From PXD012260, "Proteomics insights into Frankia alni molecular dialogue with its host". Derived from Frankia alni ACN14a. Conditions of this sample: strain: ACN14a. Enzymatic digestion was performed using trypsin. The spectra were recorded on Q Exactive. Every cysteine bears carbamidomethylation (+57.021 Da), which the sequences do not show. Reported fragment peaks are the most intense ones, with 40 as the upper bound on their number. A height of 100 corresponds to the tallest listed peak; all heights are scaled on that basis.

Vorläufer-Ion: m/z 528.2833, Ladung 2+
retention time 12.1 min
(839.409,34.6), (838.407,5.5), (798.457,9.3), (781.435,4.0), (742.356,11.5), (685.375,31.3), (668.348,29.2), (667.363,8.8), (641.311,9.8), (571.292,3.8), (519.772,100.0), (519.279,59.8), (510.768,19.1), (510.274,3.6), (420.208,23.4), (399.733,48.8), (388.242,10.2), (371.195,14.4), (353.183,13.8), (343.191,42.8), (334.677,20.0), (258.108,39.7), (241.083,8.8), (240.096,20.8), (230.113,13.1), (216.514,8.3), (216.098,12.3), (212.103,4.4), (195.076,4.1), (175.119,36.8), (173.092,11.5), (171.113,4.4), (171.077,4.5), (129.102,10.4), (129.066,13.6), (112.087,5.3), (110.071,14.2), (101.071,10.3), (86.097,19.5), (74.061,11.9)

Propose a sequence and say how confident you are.
QELPAEGRR (confidence 99%)

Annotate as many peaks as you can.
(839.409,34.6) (?), (838.407,5.5) (?), (798.457,9.3) (y7), (781.435,4.0) (y7-17), (742.356,11.5) (?), (685.375,31.3) (y6), (668.348,29.2) (y6-17), (667.363,8.8) (y6-18), (641.311,9.8) (?), (571.292,3.8) (y5-17), (519.772,100.0) (precursor-17^2+), (519.279,59.8) (precursor-18^2+), (510.768,19.1) (?), (510.274,3.6) (?), (420.208,23.4) (?), (399.733,48.8) (y7^2+), (388.242,10.2) (y3), (371.195,14.4) (b3), (353.183,13.8) (b3-18), (343.191,42.8) (y6^2+), (334.677,20.0) (y6-17^2+), (258.108,39.7) (b2), (241.083,8.8) (b2-17), (240.096,20.8) (b2-18), (230.113,13.1) (a2), (216.514,8.3) (?), (216.098,12.3) (?), (212.103,4.4) (?), (195.076,4.1) (?), (175.119,36.8) (y1), (173.092,11.5) (?), (171.113,4.4) (?), (171.077,4.5) (?), (129.102,10.4) (?), (129.066,13.6) (?), (112.087,5.3) (immonium R-17), (110.071,14.2) (?), (101.071,10.3) (a1), (86.097,19.5) (immonium L/I), (74.061,11.9) (?)